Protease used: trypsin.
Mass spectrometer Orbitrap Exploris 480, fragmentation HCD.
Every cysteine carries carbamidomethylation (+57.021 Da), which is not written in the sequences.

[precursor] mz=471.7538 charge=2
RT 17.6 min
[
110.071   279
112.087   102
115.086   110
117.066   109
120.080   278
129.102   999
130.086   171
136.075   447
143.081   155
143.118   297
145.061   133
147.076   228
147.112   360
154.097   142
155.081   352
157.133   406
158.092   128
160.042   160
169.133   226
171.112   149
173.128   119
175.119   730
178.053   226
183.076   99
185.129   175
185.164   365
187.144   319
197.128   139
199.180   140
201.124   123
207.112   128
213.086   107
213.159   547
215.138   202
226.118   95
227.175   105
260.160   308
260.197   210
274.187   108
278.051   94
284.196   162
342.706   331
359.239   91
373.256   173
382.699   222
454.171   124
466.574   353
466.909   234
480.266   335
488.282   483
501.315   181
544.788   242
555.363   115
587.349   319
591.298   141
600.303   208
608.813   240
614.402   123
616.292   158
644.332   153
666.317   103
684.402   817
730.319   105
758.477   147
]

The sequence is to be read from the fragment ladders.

Since the precursor at m/z 471.7538 has charge 2+, its neutral mass is 941.493 Da.

y ladder as read from the C-terminus, with water plus a proton (19.018) as the base:
y1 175.119: +156.101 = R
y2 274.187: +99.068 = V
y3 373.256: +99.069 = V
y4 488.282: +115.026 = D
y5 587.349: +99.067 = V
y6 684.402: +97.053 = P
Beyond the last y ion, up to the whole peptide (MH+): 258.10 = maybe E + E

From these steps alone: <gap 258.10>PVDVVR.

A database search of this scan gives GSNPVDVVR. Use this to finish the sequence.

258.10: GSN, 258.096 by calculation
Whole peptide: calculated 941.493 Da, measured 941.493.

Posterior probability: 99%
Ion assignments: {"immonium R-17": 112.087, "a2": 117.066, "b2": 145.061, "y1-17": 158.092, "y1": 175.119, "y2": 274.187, "y6^2": 342.706, "y3": 373.256, "y4": 488.282, "y5": 587.349, "y6": 684.402}